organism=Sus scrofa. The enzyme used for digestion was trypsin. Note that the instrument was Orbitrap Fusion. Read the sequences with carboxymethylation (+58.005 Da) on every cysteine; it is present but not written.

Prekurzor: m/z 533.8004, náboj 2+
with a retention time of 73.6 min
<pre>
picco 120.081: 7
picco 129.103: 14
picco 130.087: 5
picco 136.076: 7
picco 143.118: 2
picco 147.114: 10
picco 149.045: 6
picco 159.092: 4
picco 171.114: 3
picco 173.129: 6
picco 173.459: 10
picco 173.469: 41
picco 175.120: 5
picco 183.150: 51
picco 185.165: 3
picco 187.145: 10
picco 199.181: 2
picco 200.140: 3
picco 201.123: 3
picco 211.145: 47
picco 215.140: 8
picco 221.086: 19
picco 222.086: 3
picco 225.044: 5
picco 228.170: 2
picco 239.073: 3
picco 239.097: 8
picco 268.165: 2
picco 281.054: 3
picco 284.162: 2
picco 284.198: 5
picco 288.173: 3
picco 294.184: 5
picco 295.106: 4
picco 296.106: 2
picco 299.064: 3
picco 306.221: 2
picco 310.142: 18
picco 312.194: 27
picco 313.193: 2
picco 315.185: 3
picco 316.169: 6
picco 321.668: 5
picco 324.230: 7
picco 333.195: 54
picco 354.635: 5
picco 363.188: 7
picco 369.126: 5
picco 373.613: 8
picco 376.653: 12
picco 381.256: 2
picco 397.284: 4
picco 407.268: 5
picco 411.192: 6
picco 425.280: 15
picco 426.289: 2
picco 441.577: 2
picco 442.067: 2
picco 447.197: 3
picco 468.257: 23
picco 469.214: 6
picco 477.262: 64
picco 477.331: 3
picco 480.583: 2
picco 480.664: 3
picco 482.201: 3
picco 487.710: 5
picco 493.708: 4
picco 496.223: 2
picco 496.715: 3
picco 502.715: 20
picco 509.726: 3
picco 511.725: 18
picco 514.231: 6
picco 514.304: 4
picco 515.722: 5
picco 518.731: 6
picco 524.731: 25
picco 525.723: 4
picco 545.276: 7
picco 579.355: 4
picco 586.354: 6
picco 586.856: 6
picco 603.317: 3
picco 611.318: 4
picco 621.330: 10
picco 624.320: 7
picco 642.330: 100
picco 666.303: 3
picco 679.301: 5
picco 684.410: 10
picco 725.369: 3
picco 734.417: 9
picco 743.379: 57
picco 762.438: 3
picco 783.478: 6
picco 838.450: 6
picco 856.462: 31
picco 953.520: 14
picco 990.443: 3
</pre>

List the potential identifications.
LPLTPPDWK [99%]

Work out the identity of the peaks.
y1-H2O = 129.10, y1-NH3 = 130.09, y1 = 147.11, W immonium = 159.09, a2 = 183.15, int LT-CO = 187.15, b2 = 211.15, int LT = 215.14, int PLT-H2O = 294.18, b3-H2O = 306.22, int PPD = 310.14, int PLT = 312.19, y2-H2O = 315.19, y2-NH3 = 316.17, y5++ = 321.67, b3 = 324.23, y2 = 333.20, y6-H2O++ = 363.19, a4 = 397.28, b4-H2O = 407.27, int TPPD = 411.19, b4 = 425.28, y8-H2O++ = 468.26, y8++ = 477.26, int PPDW = 496.22, y4 = 545.28, int PLTPPD = 621.33, y5-H2O = 624.32, y5 = 642.33, y6-H2O = 725.37, b7 = 734.42, y6 = 743.38, y7-H2O = 838.45, y7 = 856.46, y8 = 953.52
Apparently also in the isolation window: IGIVGLPNVGK (2+, m/z 533.83): b2 = 171.11, b3 = 284.20, y5 = 514.30, y7 = 684.41, y8 = 783.48